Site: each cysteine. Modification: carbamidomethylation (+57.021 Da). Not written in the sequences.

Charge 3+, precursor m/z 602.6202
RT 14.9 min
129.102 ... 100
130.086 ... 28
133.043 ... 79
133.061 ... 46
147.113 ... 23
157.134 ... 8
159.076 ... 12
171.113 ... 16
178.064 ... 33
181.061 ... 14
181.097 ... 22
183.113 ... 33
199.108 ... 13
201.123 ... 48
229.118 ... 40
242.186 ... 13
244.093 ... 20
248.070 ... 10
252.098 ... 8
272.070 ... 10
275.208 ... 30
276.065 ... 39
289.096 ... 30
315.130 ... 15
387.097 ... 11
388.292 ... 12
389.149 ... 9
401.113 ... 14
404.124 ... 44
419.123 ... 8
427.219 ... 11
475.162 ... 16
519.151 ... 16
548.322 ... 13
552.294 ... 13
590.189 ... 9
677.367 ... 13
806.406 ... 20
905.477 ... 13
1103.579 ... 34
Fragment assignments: y(1) +K (147.11), y(2) +K (275.21), y(3) +I (388.29), y(4) +C (548.32), y(5) +E (677.37), y(6) +E (806.41), y(7) +V (905.48), y(9) +PT (1103.58), y(9)(2+) (552.29), b(2) +ID (229.12), b(3) +C (389.15), y(1)-H2O (129.10), y(1)-NH3 (130.09), a(2) (201.12), int QDA (315.13), int EEC-H2O (401.11), int DCQ (404.12), int EEC (419.12), int PTVE (427.22), int CQDA (475.16), int DCQD (519.15), immonium C(cam) (133.04)
Peptide candidates:
1. IDCQDAPTVEECIKK	confident, 99%
Modified residues: only the fixed ones | Chemical formula: C74H124N20O28S2 | Calculated mass: 1804.8335 Da | Cleavages seen: 10 of 14 | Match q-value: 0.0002 | Observed mass: 1804.839 Da | Residues whose order the peaks leave open: I1-D2, Q4-A6, P7-T8

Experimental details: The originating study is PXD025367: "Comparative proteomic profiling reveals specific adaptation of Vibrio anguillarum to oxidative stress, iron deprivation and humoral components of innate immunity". The sample: organism: Vibrio anguillarum. Proteins were subjected to digestion with trypsin. Instrument = Q Exactive; fragmentation = HCD.